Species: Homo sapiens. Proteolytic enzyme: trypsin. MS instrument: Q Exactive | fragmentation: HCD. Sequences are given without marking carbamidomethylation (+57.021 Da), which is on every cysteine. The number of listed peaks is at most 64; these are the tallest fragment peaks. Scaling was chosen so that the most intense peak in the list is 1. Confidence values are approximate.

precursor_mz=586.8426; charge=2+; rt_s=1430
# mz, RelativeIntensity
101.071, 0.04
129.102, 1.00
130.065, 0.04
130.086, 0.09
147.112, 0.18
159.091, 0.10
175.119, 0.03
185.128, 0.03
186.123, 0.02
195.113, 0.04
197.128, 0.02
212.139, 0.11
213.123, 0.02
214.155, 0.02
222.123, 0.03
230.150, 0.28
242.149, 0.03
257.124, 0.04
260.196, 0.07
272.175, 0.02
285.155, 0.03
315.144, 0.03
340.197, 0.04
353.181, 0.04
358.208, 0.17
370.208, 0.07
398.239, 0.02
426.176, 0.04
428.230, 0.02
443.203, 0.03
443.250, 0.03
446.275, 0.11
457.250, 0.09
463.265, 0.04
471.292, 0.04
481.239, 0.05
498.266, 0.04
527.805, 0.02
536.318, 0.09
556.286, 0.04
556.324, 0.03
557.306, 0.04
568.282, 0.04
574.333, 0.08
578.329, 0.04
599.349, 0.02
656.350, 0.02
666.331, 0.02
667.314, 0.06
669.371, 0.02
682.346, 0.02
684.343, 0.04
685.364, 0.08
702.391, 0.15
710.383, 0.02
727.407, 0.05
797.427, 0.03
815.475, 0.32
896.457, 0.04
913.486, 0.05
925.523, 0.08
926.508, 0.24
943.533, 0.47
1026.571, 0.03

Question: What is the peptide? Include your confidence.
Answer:
- TKQIQQWIK | 99%

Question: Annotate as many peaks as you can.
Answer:
147.112: y1
260.196: y2
446.275: y3
574.333: y4
702.391: y5
815.475: y6
943.533: y7
536.318: y8^2+
230.150: b2
358.208: b3
471.292: b4
599.349: b5
727.407: b6
913.486: b7
457.250: b7^2+
1026.571: b8
129.102: y1-H2O
130.086: y1-NH3
556.324: y4-H2O
557.306: y4-NH3
685.364: y5-NH3
926.508: y7-NH3
527.805: y8-NH3^2+
212.139: b2-H2O
213.123: b2-NH3
340.197: b3-H2O
710.383: b6-NH3
896.457: b7-NH3
578.329: precursor-NH3^2+
214.155: internal-QI-CO
242.149: internal-QI
257.124: internal-QQ
315.144: internal-QW
370.208: internal-QIQ
428.230: internal-QWI
443.203: internal-QQW
498.266: internal-QIQQ
556.286: internal-IQQW
101.071: immonium Q
159.091: immonium W